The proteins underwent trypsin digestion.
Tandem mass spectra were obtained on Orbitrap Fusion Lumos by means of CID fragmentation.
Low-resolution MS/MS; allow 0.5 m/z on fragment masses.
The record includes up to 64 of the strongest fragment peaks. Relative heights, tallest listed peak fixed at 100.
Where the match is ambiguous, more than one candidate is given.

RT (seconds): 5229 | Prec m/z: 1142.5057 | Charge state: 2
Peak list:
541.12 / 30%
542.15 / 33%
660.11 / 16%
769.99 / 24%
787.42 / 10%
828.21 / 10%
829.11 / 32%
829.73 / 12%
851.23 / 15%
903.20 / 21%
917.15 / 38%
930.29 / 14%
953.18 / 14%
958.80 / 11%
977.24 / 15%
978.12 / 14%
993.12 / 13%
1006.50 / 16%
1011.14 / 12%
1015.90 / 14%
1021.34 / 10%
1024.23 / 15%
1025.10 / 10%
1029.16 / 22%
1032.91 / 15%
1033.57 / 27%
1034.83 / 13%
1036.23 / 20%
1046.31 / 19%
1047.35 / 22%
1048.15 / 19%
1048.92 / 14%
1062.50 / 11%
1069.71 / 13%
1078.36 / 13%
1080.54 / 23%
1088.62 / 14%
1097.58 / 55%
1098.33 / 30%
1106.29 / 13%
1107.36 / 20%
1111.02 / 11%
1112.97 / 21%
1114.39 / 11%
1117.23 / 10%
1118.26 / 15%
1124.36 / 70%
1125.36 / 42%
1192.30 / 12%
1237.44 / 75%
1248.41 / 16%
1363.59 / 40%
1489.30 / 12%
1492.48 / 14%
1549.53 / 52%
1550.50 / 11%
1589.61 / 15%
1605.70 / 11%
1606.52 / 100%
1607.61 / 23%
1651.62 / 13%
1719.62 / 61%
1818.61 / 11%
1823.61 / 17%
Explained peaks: 660.11 is b7-H2O, 769.99 is y7, 903.20 is b10-H2O, 917.15 is y8, 953.18 is y18 2+, 1034.83 is y19 2+, 1036.23 is b11, 1078.36 is y20 2+, 1117.23 is y10-H2O, 1118.26 is y10-NH3, 1248.41 is y11, 1363.59 is y12, 1492.48 is y13, 1549.53 is y14, 1550.50 is y14 M+1, 1606.52 is y15, 1607.61 is y15 M+1, 1651.62 is b16, 1719.62 is y16, 1818.61 is y17, 1823.61 is b18
Candidates:
1. AGSYSVLGGEDISMFHTANQEA - fairly confident, 90%
Formula: C97H146N26O36S
Mass error: -6.4 ppm
Share of listed intensity explained: 38%
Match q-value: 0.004
Precursor neutral mass: 2282.997 Da
Cleavage: one end was not made by the enzyme
Residues whose order the peaks leave open: A1-G2, I12-M14, T17-A18, N19-A22